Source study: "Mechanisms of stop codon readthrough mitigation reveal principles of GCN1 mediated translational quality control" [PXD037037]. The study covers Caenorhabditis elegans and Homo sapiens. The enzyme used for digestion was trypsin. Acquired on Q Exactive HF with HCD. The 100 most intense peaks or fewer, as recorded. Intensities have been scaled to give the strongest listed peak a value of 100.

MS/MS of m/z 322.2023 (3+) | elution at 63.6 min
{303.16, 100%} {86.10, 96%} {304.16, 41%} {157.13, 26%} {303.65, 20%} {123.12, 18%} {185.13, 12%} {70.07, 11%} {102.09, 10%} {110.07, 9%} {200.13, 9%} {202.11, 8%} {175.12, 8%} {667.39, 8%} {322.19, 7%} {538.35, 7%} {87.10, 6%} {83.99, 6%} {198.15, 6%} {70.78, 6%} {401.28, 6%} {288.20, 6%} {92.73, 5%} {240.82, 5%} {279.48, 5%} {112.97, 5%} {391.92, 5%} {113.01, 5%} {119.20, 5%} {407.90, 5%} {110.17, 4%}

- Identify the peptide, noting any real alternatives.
  1) LALEHLLR: 0.99

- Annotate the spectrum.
  86.10 is Imm-L/I, 87.10 is Imm-L/I isotope, 110.07 is Imm-H, 157.13 is a2, 175.12 is y1, 185.13 is b2, 288.20 is y2, 401.28 is y3, 538.35 is y4, 667.39 is y5

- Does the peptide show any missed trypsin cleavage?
  No.

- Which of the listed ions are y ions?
  y1, y2, y3, y4 and y5.

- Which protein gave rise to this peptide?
  Protein BCAP (ODF2L, Q9ULJ1, Homo sapiens), residues 111 to 118.

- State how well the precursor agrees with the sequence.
  m/z calculated: 322.2028. Resulting error: -1.5 ppm.